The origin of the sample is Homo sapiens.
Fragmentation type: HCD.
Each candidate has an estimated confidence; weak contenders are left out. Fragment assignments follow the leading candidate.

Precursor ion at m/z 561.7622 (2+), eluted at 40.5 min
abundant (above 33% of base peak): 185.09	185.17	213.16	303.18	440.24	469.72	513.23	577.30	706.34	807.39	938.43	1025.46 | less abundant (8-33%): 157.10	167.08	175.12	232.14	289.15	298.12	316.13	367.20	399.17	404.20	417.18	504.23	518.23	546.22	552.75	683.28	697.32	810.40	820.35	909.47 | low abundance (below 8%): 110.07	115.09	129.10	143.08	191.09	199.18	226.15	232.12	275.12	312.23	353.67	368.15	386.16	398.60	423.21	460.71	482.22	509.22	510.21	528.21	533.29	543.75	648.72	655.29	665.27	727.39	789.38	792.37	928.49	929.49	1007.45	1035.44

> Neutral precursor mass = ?
1121.510 Da, i.e. (m/z − 1.00728) × 2.

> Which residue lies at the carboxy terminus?
That is arginine (R).

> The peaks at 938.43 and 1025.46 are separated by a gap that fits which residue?
A residue mass of 87.03, that of serine (S), matches the observed gap of 87.03.

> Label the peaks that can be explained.
mz,ion
577.30,y5
807.39,y7
440.24,y4
1025.46,y9
513.23,y9++
938.43,y8
185.09,b2
469.72,y8++
706.34,y6
303.18,y3
552.75,parent-H2O++
157.10,a2
504.23,y9-H2O++
167.08,b2-H2O
232.14,y2
518.23,a5
404.20,y7++
298.12,b3-H2O
683.28,b6
175.12,y1
546.22,b5
316.13,b3
399.17,b4-H2O
289.15,y5++
820.35,b7
417.18,b4
460.71,y8-H2O++
1007.45,y9-H2O
655.29,a6
423.21,y4-NH3
789.38,y7-H2O
110.07,Imm-H
353.67,y6++
665.27,b6-H2O
528.21,b5-H2O
275.12,internal HH
368.15,internal TQ[Deamidated]H

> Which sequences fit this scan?
1) PSMTQ[Deamidated]HHAGR	99%

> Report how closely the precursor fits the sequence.
The theoretical m/z is 561.7591, which gives an error of +5.5 ppm.

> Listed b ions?
b2, b3, b4, b5, b6 and b7.